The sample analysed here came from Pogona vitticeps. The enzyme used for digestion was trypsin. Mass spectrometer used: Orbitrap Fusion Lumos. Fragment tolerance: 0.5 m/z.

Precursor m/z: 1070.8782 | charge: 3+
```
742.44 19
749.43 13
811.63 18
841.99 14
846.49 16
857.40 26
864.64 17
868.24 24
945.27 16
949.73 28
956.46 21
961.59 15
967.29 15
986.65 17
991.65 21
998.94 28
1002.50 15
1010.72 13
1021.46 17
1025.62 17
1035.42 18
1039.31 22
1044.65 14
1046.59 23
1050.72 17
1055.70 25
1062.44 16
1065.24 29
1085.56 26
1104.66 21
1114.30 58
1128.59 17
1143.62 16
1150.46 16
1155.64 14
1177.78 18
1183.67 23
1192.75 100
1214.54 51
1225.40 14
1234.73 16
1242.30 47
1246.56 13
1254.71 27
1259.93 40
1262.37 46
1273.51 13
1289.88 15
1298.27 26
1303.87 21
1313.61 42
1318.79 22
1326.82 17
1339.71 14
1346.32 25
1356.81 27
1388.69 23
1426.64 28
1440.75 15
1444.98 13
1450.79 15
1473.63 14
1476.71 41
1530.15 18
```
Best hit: IGC[Carbamidomethyl]IITAKKHPDADTLYVEEVDVGEANPR, 90%
Modifications: carbamidomethylation on C3
Chemical formula: C139H224N38O47S
Calculated mass: 3209.6027 Da
Precursor mass error: +3.1 ppm
Intensity explained: 27%
Source protein: Aminoacyl tRNA synthase complex-interacting multifunctional protein 1 isoform X3 (AIMP1, A0A6J0TWQ3)
Protein positions: 183-211
Species: Pogona vitticeps
Observed mass: 3209.613 Da
Ions assigned: y7 (742.44), b15^2+ (811.63), y8 (857.40), b16^2+ (868.24), b17^2+ (949.73), y9 (956.46), b18^2+ (998.94), y10 (1085.56), b10-18 or y20-18^2+ (1104.66), b21^2+ or y21^2+ (1177.78), y11 (1214.54), y12 (1313.61), b13-17 (1388.69), y26^2+ (1440.75), y13 (1476.71)